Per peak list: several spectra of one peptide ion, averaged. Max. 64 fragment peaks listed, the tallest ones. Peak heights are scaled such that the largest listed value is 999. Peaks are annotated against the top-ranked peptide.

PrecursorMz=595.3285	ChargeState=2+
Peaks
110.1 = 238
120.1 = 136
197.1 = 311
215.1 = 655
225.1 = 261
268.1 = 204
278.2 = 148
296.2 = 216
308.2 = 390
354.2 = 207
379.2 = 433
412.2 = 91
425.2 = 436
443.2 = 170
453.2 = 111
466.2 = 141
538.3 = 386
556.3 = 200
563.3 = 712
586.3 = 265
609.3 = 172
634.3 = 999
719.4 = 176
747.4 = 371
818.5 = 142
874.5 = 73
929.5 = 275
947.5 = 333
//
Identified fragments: {"278.2": "y_2", "379.2": "y_3", "466.2": "y_4", "563.3": "y_5", "634.3": "y_6", "747.4": "y_7", "947.5": "y_9", "443.2": "b_4", "556.3": "b_5", "929.5": "y_9-H2O", "225.1": "b_2-H2O", "538.3": "b_5-H2O", "609.3": "b_6-H2O", "215.1": "a_2", "425.2": "b_4-H2O or y_8++", "586.3": "precursor-H2O++"}
Top hit: EIVTLAPSTMK
P(correct): 0.99
Chemical formula: C52H92N12O17S; Monoisotopic mass: 1188.6424 Da; Explained intensity: 72%; Bonds covered: 7 of 10; Residues the ladder does not order: E1-I2, V3-T4, M10-K11

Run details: This one is from Rattus norvegicus. Acquired with CID fragmentation. MS2 resolution: low (0.5 m/z tolerance).